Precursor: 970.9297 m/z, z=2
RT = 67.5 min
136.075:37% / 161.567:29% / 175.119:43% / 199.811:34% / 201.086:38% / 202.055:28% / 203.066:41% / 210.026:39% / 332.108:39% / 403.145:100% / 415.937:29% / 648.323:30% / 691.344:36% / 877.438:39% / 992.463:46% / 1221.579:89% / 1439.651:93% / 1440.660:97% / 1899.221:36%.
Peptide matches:
1. SDEAVSMGATDSVSSPSASR (high)
Error: +1.0 ppm
Intensity explained: 72%
Bonds covered: 9 of 19
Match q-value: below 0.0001
Protein match: Uncharacterized protein (LtaPh_1912651, A0A640KEC3)
Residues whose order the peaks leave open: S1-D2, S6-M7, G8-T10, S12-V13, S14-S19
Explained peaks:
mz,ion
175.119,y(1)
691.344,y(7)
877.438,y(9)
992.463,y(10)
1221.579,y(13)
1439.651,y(15)
203.066,b(2)
332.108,b(3)
403.145,b(4)
201.086,internal EA
1440.660,y(15) M+1

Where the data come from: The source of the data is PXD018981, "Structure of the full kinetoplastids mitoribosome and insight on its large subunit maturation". The study's record names Leishmania tarentolae and Trypanosoma cruzi cruzi. Peptides were generated by digestion with trypsin. The peptide ions were fragmented by HCD; the mass spectrometer was Q Exactive.